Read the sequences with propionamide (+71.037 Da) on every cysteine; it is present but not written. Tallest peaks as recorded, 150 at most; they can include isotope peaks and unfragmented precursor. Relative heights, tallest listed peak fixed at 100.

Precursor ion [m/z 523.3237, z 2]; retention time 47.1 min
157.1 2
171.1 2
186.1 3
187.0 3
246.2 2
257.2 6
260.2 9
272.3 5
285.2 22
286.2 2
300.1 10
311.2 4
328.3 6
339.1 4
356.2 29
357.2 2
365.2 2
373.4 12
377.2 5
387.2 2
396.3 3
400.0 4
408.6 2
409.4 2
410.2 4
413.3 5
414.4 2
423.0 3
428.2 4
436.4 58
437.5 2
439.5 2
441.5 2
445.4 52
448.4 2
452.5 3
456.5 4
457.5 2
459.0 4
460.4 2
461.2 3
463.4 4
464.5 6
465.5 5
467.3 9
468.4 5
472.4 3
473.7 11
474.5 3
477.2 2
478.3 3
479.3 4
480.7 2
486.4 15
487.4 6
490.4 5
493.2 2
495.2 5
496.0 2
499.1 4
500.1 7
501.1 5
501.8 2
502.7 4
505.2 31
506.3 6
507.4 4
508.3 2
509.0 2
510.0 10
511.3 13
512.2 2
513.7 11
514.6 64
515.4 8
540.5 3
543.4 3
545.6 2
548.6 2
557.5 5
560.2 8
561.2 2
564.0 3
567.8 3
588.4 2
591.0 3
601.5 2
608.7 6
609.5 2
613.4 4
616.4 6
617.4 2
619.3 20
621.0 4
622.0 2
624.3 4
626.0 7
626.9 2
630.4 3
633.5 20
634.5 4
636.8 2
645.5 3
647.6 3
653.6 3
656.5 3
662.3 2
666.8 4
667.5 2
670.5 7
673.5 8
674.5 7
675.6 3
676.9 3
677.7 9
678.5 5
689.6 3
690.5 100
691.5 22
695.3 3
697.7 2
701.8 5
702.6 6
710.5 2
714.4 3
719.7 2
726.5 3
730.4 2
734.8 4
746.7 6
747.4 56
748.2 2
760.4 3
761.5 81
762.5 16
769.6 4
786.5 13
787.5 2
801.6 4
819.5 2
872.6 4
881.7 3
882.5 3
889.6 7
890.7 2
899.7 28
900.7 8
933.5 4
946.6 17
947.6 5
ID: VGQAGFILIK, secure, 99%
Molecular formula: C50H84N12O12; Theoretical neutral mass: 1044.6332 Da; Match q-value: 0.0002; Precursor neutral mass: 1044.633 Da; Order not fixed by the main ion series: none
Assignments:
260.2	y2
373.4	y3
486.4	y4
633.5	y5
690.5	y6
761.5	y7
889.6	y8
445.4	y8(2+)
946.6	y9
157.1	b2
285.2	b3
356.2	b4
413.3	b5
786.5	b8
899.7	b9
257.2	a3
328.3	a4
673.5	b7 or y6-NH3
514.6	precursor-H2O(2+)
357.2	b4 iso1
487.4	y4 iso1
634.5	y5 iso1
691.5	y6 iso1
762.5	y7 iso1
787.5	b8 iso1
890.7	y8 iso1
900.7	b9 iso1
947.6	y9 iso1

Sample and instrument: Sample details: run type: fraction series; organism: Methanosaeta and Candidatus Velamenicoccus archaeovorus (enrichment culture); material: cells; medium: methanogenic medium with limonene as carbon source; extract: 10 000 S pellet (10kS cells); fraction: gel slice 02. The protease used was trypsin. Measured on LTQ Orbitrap Velos (CID). Fragment m/z values are accurate only to about 0.5.